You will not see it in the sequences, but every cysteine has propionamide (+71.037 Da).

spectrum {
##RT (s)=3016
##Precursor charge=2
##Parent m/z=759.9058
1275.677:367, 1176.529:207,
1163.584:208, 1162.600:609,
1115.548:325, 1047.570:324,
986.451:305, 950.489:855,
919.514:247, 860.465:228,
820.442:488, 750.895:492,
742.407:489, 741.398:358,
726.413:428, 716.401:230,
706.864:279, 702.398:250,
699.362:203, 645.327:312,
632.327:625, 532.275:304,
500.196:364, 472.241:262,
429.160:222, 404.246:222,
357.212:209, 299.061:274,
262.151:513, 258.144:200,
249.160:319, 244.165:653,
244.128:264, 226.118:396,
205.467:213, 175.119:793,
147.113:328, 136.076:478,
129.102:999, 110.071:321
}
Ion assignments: 147.113 is y(1), 404.246 is y(3), 820.442 is y(7), 919.514 is y(8), 1047.570 is y(9), 1162.600 is y(10), 1275.677 is y(11), 702.398 is y(12)^2+, 244.128 is b(2), 357.212 is b(3), 472.241 is b(4), 699.362 is b(6), 1115.548 is b(10), 129.102 is y(1)-H2O, 258.144 is y(2)-H2O, 226.118 is b(2)-H2O, 750.895 is precursor-H2O^2+
Top candidate: DKLDQVSSEIKEK
Confidence: 0.99
Other candidates: none
Formula: C64H111N17O25
Calculated monoisotopic mass: 1517.7937 Da
Error: +2.2 ppm
Cleavages seen: 8 of 12
From protein: Very-long-chain 3-oxoacyl-CoA reductase (HSD17B12, Q53GQ0)
Neutral mass: 1517.797 Da

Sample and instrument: organism=Homo sapiens. Recorded for this sample: material: anti-Flag immunoprecipitate from whole-cell lysate; extract: Flag affinity pull-down, SDS-PAGE gel bands. enzyme=trypsin. How were the spectra acquired? On Q Exactive HF, using HCD.